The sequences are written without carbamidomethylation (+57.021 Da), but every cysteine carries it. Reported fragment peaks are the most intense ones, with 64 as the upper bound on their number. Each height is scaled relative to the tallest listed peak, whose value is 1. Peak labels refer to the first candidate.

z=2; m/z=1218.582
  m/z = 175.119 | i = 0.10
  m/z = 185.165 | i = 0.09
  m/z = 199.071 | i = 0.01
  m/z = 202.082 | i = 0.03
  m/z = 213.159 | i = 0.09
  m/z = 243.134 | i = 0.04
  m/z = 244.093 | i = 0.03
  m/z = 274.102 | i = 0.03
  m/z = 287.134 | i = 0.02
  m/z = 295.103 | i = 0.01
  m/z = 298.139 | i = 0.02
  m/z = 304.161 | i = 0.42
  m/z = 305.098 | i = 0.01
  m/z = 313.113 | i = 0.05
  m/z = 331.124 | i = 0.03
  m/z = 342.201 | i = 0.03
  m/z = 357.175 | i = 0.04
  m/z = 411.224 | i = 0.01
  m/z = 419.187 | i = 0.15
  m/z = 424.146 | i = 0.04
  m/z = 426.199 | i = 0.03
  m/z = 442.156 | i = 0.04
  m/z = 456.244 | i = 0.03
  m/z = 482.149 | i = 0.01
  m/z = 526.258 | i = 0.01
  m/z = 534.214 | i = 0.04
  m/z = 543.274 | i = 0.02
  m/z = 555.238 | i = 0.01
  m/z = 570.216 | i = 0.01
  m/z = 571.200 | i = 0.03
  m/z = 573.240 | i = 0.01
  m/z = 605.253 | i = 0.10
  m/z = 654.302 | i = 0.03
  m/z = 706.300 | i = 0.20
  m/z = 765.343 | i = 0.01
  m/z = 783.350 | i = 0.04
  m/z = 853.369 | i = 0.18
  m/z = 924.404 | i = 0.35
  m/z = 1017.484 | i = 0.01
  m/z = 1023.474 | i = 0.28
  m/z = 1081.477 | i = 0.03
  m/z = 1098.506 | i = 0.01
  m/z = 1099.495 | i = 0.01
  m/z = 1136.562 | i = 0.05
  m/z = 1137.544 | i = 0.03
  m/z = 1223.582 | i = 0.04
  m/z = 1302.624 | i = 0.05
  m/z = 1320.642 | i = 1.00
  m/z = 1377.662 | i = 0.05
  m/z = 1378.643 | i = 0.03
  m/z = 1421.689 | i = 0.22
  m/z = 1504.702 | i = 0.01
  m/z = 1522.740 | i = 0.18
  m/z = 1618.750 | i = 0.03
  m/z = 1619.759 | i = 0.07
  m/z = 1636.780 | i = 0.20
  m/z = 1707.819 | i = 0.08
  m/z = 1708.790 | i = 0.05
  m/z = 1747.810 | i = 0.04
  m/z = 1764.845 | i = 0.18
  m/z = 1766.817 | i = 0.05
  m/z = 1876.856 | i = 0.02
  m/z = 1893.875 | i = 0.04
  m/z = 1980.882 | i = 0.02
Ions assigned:
- y1 +R, 175.119
- y2 +E, 304.161
- y3 +D, 419.187
- y4 +D, 534.214
- y5 +A, 605.253
- y6 +T, 706.300
- y7 +F, 853.369
- y8 +A, 924.404
- y9 +V, 1023.474
- y10 +I, 1136.562
- y11 +S, 1223.582
- y12 +P, 1320.642
- y13 +T, 1421.689
- y14 +T, 1522.740
- y15 +N, 1636.780
- y16 +A, 1707.819
- y17 +G, 1764.845
- y18 +E, 1893.875
- b2 +VL, 213.159
- b3 +E, 342.201
- b4 +N, 456.244
- b5 +S, 543.274
- y2-NH3, 287.134
- y12-H2O, 1302.624
- y15-NH3, 1619.759
- y17-NH3, 1747.810
- y18-NH3, 1876.856
- b6-H2O, 654.302
- b8-NH3, 783.350
- b11-H2O, 1098.506
- b11-NH3, 1099.495
- a2, 185.165
- NS internal, 202.082
- LE internal, 243.134
- EN internal, 244.093
- SEG internal, 274.102
- ENS-H2O internal, 313.113
- ENS internal, 331.124
- LEN internal, 357.175
Suggested sequence: VLENSEGANTTPSIVAFTADDER
How sure: almost certain, 99%
Alternatives: none in contention
Modifications: none
Molecular formula: C102H162N28O41
Theoretical neutral mass: 2435.1452 Da
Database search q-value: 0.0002
Source protein: Chaperone protein DnaK (dnaK, A0A1I7NT71)
Neutral mass: 2435.149 Da
Order taken from the database: V1-L2

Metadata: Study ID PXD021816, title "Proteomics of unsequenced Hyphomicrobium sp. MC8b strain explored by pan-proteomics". Taxonomy: Hyphomicrobium sp. MC8b. Sample details: strain: MC8b; material: cells; medium: mineral minimal medium; time: exponential phase; genome: PRJEB40967. Cleavage enzyme: trypsin. MS instrument: Q Exactive HF.